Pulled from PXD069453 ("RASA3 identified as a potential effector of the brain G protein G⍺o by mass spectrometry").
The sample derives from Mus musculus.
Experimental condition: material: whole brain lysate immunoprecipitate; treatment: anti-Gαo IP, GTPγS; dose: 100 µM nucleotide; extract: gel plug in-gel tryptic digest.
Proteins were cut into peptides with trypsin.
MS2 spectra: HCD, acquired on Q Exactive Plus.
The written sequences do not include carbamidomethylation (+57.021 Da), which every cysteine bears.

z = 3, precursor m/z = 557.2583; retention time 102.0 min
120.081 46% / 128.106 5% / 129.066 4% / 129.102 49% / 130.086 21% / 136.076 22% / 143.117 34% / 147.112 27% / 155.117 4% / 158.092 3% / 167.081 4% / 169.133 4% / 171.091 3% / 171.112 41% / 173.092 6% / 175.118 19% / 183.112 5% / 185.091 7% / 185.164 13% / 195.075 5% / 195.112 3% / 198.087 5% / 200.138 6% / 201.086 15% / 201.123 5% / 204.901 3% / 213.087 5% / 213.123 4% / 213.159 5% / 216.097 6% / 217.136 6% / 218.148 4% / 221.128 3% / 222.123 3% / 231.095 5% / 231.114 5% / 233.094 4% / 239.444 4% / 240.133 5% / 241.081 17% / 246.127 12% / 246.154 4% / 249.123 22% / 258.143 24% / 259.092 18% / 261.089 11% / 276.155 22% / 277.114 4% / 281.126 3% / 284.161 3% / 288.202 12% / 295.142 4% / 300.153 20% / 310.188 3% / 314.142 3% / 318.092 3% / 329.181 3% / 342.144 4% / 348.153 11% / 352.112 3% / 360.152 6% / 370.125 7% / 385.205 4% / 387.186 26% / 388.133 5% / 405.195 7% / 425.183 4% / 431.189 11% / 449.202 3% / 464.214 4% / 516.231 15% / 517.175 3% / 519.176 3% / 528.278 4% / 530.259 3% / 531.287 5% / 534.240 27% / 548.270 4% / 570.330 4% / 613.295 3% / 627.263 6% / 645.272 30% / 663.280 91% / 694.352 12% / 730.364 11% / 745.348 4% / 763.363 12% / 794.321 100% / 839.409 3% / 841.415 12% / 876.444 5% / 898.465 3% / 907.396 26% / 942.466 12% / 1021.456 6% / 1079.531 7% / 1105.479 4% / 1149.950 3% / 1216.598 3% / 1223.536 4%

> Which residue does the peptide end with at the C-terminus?
Lysine, written K.

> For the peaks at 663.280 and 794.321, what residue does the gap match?
For a gap of 131.041, the match is methionine (M), with residue mass 131.040.

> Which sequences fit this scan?
1. VAEFTTNLMEEEEK (confidence 99%)

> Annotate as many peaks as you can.
- 794.321: y6
- 663.280: y5
- 129.102: y1-H2O
- 120.081: Imm-F
- 171.112: b2
- 143.117: a2
- 645.272: y5-H2O
- 534.240: y4
- 147.112: y1
- 907.396: y7
- 387.186: y3-H2O
- 258.143: y2-H2O
- 249.123: int(FT)
- 276.155: y2
- 130.086: y1-NH3
- 300.153: b3
- 259.092: int(EE)
- 241.081: int(EE-H2O)
- 201.086: int(AE)
- 516.231: y4-H2O
- 763.363: b7
- 261.089: int(ME)
- 348.153: int(AEF)
- 370.125: int(EEE-H2O)
- 405.195: y3
- 1021.456: y8
- 216.097: int(TN)
- 173.092: int(AE-CO)
- 876.444: b8
- 388.133: int(EEE)
- 231.114: int(FT-H2O)
- 198.087: int(TN-H2O)
- 231.095: int(EE-CO)
- 745.348: b7-H2O
- 464.214: int(FTTN)
- 1223.536: y10
- 233.094: int(ME-CO)
- 548.270: b5
- 1105.479: y9-NH3
- 530.259: b5-H2O
- 329.181: int(TNL)
- 517.175: int(EEEE)
- 519.176: int(MEEE)
- 221.128: int(FT-CO)
- 449.202: int(AEFT)

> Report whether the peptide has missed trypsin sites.
Count: 0.

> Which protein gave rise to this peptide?
Myosin-9 (Myh9, Q8VDD5), residues 1001 to 1014.

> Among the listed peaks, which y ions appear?
y1, y2, y3, y4, y5, y6, y7, y8 and y10.

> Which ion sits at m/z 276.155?
For m/z 276.155, the assignment is y2: the last 2 residues (EK), charge 1+.